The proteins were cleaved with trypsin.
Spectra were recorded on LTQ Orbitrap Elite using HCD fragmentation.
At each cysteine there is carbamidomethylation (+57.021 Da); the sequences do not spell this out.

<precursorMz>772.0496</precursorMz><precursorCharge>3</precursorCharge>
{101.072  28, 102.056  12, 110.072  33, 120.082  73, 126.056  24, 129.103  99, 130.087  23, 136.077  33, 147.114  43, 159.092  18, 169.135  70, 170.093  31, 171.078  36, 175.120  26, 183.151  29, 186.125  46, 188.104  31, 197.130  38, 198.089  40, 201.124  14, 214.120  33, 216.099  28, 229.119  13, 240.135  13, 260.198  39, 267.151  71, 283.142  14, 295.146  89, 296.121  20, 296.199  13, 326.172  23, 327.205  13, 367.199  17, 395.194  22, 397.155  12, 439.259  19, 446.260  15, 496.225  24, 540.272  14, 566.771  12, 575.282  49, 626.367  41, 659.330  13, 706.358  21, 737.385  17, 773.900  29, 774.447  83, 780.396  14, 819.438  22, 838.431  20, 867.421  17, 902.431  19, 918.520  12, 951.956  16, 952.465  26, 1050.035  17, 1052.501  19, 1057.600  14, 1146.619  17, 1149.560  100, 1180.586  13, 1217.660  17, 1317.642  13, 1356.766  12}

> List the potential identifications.
QSPVVEDIEHDNLTYQGEIK 0.99

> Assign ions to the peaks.
129.103 = y1-H2O; 295.146 = b3-H2O; 147.114 = y1; 198.089 = b2-H2O; 260.198 = y2; 110.072 = imm. H; 136.077 = imm. Y; 188.104 = a2; 101.072 = a1; 216.099 = b2; 952.465 = y16 2+ isotope; 130.087 = y1-NH3; 395.194 = b4-NH3; 838.431 = y7; 296.121 = b3-NH3; 902.431 = y15 2+; 737.385 = y6; 1050.035 = y18 2+; 951.956 = y16 2+; 446.260 = y4; 540.272 = int. PVVED; 780.396 = y13 2+; 1180.586 = y10; 296.199 = int. PVV; 1317.642 = y11; 659.330 = y11 2+; 102.056 = imm. E
Looks chimeric with: GKPIDLVISGPNFGK [z=2] - 186.125 = b2; 706.358 = y7; 819.438 = y8; 1146.619 = y11; 1356.766 = y13